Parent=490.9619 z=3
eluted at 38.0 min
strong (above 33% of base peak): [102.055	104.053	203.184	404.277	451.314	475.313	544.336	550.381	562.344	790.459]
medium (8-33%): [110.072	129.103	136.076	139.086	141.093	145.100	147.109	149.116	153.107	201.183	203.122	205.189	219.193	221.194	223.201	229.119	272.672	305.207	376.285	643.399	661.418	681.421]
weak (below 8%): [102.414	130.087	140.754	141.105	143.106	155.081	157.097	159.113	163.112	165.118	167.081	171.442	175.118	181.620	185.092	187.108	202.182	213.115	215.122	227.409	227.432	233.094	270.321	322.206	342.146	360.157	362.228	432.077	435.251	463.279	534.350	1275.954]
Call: [iTRAQ8plex]-VASVEMVK[iTRAQ8plex], 99%
PTMs: an iTRAQ 8-plex tag on the N-terminus and an iTRAQ 8-plex tag on K8 | Elemental formula: C51[13C]14H115N15[15N]2O18S | Mass error: -6.7 ppm | Cleavages seen: 7 of 7 | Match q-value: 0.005 | Precursor neutral mass: 1469.864 Da
Fragment annotation:
m/z 102.06: immonium E
m/z 104.05: immonium M
m/z 187.11: int(SV)
m/z 305.21: whole tag
m/z 342.15: int(VEM-H2O)
m/z 360.16: int(VEM)
m/z 376.29: a1
m/z 404.28: b1
m/z 451.31: y1
m/z 475.31: b2
m/z 534.35: a3
m/z 544.34: b3-H2O
m/z 550.38: y2
m/z 562.34: b3
m/z 643.40: b4-H2O
m/z 661.42: b4
m/z 681.42: y3
m/z 790.46: b5

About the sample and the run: The sample derives from Capra hircus. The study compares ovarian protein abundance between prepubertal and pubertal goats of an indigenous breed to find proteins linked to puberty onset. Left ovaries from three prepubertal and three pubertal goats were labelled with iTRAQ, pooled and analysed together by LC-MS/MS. Conditions of this sample: strain: Anhui white goat; material: ovary; itraq mix: prepubertal and pubertal ovaries. Digestion of the proteins employed trypsin. Mass spectrometer used: Q Exactive HF.